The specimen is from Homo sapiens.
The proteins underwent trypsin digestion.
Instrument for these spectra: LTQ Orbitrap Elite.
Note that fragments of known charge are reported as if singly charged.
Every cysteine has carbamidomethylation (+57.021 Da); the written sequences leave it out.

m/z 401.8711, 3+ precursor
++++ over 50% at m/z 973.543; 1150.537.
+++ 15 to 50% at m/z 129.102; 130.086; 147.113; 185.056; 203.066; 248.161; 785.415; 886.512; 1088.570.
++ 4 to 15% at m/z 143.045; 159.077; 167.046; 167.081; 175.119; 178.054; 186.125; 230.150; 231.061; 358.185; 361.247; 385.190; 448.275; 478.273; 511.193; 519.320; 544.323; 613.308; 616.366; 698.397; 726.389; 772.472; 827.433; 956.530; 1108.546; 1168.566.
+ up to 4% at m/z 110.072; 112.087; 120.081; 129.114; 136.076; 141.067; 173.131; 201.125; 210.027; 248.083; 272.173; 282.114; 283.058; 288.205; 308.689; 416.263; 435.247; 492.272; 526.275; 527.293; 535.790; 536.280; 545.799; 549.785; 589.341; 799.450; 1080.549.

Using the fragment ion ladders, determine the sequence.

Neutral precursor mass: 1202.591 Da, from m/z 401.8711 at charge 3+.

y ions in order from the C-terminus, measured from water plus a proton (19.018):
y1 147.113: +128.095 = K
y2 248.161: +101.048 = T
y3 361.247: +113.086 = L/I
y4 448.275: +87.028 = S
y5 519.320: +71.045 = A
y6 616.366: +97.046 = P
y7 772.472: +156.106 = R
y8 886.512: +114.040 = N
y9 973.543: +87.031 = S
y10 1088.570: +115.027 = D
Taking the last y ion from MH+ leaves 115.03 = D

The peptide matched here is DDSNRPASLTK; its mass is calculated as 1202.589 Da. Note that the steps do not separate L from I.

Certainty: confident, 99%
Annotation: 112.09 -> immonium R-NH3, 129.10 -> y1-H2O, 129.11 -> immonium R, 130.09 -> y1-NH3, 141.07 -> int. AS-H2O, 147.11 -> y1, 159.08 -> int. AS, 173.13 -> int. SL-CO, 201.13 -> int. SL, 203.07 -> a2, 230.15 -> y2-H2O, 231.06 -> b2, 248.16 -> y2, 308.69 -> y6++, 358.19 -> int. SNR, 361.25 -> y3, 435.25 -> y8-NH3++, 448.28 -> y4, 478.27 -> y9-H2O++, 519.32 -> y5, 536.28 -> y10-NH3++, 616.37 -> y6, 772.47 -> y7, 886.51 -> y8, 973.54 -> y9, 1088.57 -> y10